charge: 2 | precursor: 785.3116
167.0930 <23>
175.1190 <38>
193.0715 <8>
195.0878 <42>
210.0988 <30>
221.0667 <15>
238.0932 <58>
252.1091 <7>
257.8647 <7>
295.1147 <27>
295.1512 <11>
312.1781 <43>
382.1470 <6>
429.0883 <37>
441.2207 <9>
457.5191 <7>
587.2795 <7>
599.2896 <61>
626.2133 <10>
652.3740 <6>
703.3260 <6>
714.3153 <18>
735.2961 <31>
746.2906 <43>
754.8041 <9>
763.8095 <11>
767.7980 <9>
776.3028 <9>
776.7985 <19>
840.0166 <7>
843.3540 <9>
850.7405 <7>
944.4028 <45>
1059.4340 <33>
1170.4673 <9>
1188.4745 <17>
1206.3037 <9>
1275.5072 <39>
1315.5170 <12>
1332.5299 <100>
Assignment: [+43.0058]-GHGSEDTEDSAEHR
Conf.: secure
Other candidates: none close
Mods: carbamylation on the N-terminus | Elemental formula: C59H88N22O29 | Neutral mass: 1568.609 Da | Residues whose order the peaks leave open: S10-A11
Fragment ions: [(175.1190, "y1"), (312.1781, "y2"), (441.2207, "y3"), (599.2896, "y5"), (714.3153, "y6"), (843.3540, "y7"), (944.4028, "y8"), (1059.4340, "y9"), (1188.4745, "y10"), (1275.5072, "y11"), (1332.5299, "y12"), (735.2961, "y13++"), (238.0932, "b2"), (295.1147, "b3"), (382.1470, "b4"), (626.2133, "b6"), (295.1512, "y2-NH3"), (1170.4673, "y10-H2O"), (210.0988, "a2"), (776.3028, "precursor-H2O++"), (776.7985, "precursor-NH3++"), (167.0930, "HG-CO internal"), (195.0878, "HG internal")]

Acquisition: The sample is from Homo sapiens. Conditions of this sample: clinical group: histologically normal; time: adult; material: heart; extract: basic reversed-phase peptide fractionation; method: basic reversed-phase fractionation, LTQ Orbitrap Elite; fraction: 10. Protease: trypsin. Note that fragmentation was by HCD.